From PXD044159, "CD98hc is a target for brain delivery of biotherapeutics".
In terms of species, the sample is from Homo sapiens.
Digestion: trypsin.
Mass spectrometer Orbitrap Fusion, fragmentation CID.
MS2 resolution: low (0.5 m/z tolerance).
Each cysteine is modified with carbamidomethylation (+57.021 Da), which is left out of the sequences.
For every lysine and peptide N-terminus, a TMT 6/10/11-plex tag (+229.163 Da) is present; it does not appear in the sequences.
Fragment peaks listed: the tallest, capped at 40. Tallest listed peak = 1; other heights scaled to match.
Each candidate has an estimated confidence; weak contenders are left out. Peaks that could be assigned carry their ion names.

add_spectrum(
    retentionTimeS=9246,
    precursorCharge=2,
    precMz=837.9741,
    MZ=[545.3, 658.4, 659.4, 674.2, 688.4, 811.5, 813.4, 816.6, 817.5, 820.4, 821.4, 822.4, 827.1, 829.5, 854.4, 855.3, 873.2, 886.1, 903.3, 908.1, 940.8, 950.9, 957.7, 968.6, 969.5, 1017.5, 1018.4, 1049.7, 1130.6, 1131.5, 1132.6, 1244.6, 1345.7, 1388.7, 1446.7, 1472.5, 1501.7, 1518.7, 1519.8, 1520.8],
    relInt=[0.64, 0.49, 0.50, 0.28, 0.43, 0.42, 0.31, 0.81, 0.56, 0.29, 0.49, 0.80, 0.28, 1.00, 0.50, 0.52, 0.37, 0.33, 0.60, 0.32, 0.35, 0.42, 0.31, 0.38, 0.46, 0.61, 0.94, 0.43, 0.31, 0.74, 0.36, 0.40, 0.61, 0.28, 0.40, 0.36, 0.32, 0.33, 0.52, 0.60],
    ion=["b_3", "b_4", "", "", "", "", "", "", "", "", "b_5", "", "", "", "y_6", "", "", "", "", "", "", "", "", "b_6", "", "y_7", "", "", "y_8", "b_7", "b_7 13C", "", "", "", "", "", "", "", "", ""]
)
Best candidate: TTLLYFYQQLR
Chance of being right: 99%
Mods: only the fixed ones | Explained intensity: 24% | Backbone bonds with an ion: 5 of 10 | Protein match: Protein-tyrosine kinase 2-beta (PTK2B, Q14289) | Taxon: Homo sapiens | Order taken from the database: T1-L3, Q8-R11